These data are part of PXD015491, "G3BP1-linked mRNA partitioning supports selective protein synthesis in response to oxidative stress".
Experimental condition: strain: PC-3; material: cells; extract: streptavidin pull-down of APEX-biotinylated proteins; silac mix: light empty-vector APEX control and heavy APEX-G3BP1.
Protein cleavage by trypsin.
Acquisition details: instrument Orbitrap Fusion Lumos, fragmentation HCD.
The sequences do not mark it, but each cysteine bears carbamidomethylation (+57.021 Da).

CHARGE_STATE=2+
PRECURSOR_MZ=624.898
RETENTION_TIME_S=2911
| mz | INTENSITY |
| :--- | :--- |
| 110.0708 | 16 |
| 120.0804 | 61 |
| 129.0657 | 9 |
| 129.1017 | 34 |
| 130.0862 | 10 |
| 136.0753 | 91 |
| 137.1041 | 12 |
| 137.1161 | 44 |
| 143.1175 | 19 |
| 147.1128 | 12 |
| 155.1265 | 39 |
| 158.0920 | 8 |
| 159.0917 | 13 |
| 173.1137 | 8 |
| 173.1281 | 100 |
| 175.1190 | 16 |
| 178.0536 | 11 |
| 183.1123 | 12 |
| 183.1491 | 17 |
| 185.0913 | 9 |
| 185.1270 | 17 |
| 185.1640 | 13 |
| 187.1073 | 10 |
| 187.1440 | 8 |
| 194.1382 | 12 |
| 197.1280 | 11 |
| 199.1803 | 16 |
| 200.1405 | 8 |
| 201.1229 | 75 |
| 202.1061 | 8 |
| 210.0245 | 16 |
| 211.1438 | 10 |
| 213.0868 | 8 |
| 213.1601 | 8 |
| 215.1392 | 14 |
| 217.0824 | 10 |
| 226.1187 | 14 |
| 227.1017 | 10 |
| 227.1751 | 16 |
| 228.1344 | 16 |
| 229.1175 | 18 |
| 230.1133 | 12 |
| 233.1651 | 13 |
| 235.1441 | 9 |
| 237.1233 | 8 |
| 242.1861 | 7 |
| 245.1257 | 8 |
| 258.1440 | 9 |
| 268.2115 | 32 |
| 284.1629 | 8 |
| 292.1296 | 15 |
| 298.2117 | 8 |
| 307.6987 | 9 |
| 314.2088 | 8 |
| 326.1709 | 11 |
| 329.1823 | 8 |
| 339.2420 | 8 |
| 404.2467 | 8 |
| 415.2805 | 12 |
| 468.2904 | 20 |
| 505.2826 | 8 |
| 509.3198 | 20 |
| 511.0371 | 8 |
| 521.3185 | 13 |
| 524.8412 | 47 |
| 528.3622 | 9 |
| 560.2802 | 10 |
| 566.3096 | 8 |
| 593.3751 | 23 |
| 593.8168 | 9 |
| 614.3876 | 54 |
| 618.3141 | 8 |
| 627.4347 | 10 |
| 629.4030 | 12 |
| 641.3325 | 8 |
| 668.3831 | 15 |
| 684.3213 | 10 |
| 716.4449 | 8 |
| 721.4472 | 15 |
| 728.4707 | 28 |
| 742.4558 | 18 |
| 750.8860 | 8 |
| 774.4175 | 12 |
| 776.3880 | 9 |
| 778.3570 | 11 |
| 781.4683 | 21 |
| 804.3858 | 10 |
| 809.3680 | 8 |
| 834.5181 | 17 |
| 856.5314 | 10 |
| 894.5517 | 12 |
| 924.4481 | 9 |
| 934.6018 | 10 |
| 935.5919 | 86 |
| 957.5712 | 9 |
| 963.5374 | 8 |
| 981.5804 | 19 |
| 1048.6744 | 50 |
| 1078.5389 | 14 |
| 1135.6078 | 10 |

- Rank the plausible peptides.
  SLLGK(+8.01)DVLFLK(+8.01)
Assignment confidence: almost certain
Other candidates: -

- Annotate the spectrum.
  173.1281 is a2, 935.5919 is y8, 201.1229 is b2, 120.0804 is immonium F, 1048.6744 is y9, 524.8412 is y9^2, 137.1161 is y1-18, 155.1265 is y1, 268.2115 is y2, 468.2904 is y8^2, 981.5804 is b9, 742.4558 is y6, 834.5181 is b8, 721.4472 is b7, 415.2805 is y3, 183.1123 is b2-18, 627.4347 is y5, 528.3622 is y4, 314.2088 is b3